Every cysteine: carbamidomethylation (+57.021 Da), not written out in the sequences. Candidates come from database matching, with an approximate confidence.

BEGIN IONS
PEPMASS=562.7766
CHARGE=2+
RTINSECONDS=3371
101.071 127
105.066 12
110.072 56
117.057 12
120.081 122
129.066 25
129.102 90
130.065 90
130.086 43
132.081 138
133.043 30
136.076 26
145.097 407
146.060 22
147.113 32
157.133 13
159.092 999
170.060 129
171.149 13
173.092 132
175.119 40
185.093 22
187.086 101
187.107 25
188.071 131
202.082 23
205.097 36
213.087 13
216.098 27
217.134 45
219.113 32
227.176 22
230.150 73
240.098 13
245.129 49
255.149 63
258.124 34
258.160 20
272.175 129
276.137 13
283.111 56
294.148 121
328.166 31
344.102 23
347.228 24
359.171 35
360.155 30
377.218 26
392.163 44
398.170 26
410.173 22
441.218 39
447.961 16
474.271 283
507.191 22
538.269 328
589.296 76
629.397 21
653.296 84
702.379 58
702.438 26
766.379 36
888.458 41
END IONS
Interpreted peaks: y1 147.11, y2 294.15, y3 441.22, y4 538.27, y5 653.30, y6 766.38, b2 173.09, b3 359.17, y1-H2O 129.10, y1-NH3 130.09, y2-CH4SO 230.15, y2-H2O 276.14, y3-CH4SO 377.22, y4-CH4SO 474.27, y5-CH4SO 589.30, y6-CH4SO 702.38, y7-CH4SO 888.46, a2 145.10, internal DP-CO 185.09, internal DP 213.09, internal PF-CO 217.13, internal PF 245.13, internal AW 258.12, internal DPF 360.16, internal PFM[Oxidation] 392.16, internal DPFM[Oxidation] 507.19, imm F 120.08, imm W 159.09
Putative IDs:
#1 TAWIDPFM[Oxidation]K: confident, 99%
Modified residues: oxidation on M8 | Molecular formula: C53H77N11O14S | Neutral mass: 1123.539 Da | Stretches of unproven order: T1-A2

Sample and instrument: The sample is from Synechococcus elongatus PCC 7942 = FACHB-805. Sample details: strain: PCC 7942; material: isolated thylakoid membranes; genotype: wild type; medium: BG11; treatment: growth light (40 µmol photons m-2 s-1); time: 14 days. Digested with trypsin. The experiment used Q Exactive as its mass spectrometer.